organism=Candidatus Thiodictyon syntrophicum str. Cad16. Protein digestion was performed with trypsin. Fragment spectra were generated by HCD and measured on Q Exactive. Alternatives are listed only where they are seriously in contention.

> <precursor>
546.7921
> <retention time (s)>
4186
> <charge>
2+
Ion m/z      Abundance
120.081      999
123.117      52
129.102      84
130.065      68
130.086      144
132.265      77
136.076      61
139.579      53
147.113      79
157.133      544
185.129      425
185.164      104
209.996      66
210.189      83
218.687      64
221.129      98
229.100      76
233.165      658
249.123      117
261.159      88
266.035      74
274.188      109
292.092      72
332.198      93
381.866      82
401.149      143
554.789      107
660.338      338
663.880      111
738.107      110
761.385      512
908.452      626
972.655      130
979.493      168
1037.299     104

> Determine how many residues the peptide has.
10 amino acid residues.

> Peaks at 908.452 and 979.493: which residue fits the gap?
Measured gap 71.041 versus residue mass 71.037: a match to alanine (A).

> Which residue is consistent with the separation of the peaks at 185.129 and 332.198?
The spacing comes out at 147.069. That corresponds to phenylalanine (F), residue mass 147.068.

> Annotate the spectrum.
147.113 [y1], 660.338 [y6], 761.385 [y7], 908.452 [y8], 979.493 [y9], 185.129 [b2], 332.198 [b3], 129.102 [y1-H2O], 130.086 [y1-NH3], 157.133 [a2], 221.129 [internal FT-CO], 229.100 [internal PM], 249.123 [internal FT], 401.149 [internal PMGD], 120.081 [imm. F]

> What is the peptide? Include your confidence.
LAFTLPMGDK
Conf.: 0.99

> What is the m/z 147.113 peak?
m/z 147.113: y1, the last residue (K), charge 1+.